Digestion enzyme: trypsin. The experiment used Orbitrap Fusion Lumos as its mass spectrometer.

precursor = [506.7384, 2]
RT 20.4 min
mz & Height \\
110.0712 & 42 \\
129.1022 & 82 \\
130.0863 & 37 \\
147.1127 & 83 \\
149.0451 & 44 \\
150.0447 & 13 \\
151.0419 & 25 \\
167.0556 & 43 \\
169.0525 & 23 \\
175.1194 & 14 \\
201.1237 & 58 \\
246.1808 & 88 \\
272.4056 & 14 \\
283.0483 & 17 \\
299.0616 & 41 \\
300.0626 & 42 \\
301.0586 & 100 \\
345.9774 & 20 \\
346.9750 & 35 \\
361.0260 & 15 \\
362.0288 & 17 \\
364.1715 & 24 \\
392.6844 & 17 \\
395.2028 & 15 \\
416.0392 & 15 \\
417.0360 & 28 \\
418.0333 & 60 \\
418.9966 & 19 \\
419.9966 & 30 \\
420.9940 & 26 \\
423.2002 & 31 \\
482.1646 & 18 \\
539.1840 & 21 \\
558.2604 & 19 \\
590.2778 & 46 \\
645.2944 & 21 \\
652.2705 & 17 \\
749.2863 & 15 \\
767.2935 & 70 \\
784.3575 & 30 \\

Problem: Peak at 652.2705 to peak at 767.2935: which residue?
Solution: Gap 115.0230: aspartate (D), residue mass 115.0269.

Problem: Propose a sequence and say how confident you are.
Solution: DLGHGGDDVK (0.99)

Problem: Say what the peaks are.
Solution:
110.0712,H immonium
129.1022,y1-H2O+
130.0863,y1-NH3+
147.1127,y1+
201.1237,a2+
246.1808,y2+
364.1715,y7++
392.6844,y8++
395.2028,a4+
423.2002,b4+
590.2778,y6+
652.2705,b7+
749.2863,b8-H2O+
767.2935,b8+
784.3575,y8+